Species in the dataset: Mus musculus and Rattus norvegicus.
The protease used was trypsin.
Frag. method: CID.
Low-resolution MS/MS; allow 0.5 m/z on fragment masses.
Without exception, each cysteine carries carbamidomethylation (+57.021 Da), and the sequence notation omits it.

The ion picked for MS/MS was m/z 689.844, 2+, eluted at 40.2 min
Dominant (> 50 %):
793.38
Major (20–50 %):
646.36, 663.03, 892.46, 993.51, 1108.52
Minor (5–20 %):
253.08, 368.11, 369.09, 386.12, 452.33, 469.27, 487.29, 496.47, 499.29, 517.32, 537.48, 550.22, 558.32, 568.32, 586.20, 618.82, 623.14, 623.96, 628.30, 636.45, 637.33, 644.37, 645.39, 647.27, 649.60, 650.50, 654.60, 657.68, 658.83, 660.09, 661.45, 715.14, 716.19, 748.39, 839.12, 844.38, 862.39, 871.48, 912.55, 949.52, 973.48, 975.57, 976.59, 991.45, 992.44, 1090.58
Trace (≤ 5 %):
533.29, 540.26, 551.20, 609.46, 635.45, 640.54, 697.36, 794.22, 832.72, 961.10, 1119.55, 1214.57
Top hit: [+27.9949]-NKDTVFEEQIK [fairly high, 85%]
PTMs: formylation on the N-terminus | Chemical formula: C60H95N15O22 | Theoretical neutral mass: 1377.6776 Da | Share of listed intensity explained: 60% | Precursor neutral mass: 1377.673 Da | Residues the ladder does not order: I10-K11
Marked peaks: 253.08 [b2-H2O], 368.11 [b3-H2O], 386.12 [b3], 469.27 [b4-H2O], 487.29 [b4], 499.29 [y4-H2O], 517.32 [y4], 558.32 [a5], 568.32 [b5-H2O], 586.20 [b5], 618.82 [y10++], 628.30 [y5-H2O], 646.36 [y5], 647.27 [y5 13C], 793.38 [y6], 794.22 [y6 13C], 844.38 [b7-H2O], 862.39 [b7], 892.46 [y7], 973.48 [b8-H2O], 975.57 [y8-H2O], 991.45 [b8], 993.51 [y8], 1090.58 [y9-H2O], 1108.52 [y9], 1119.55 [b9], 1214.57 [b10-H2O]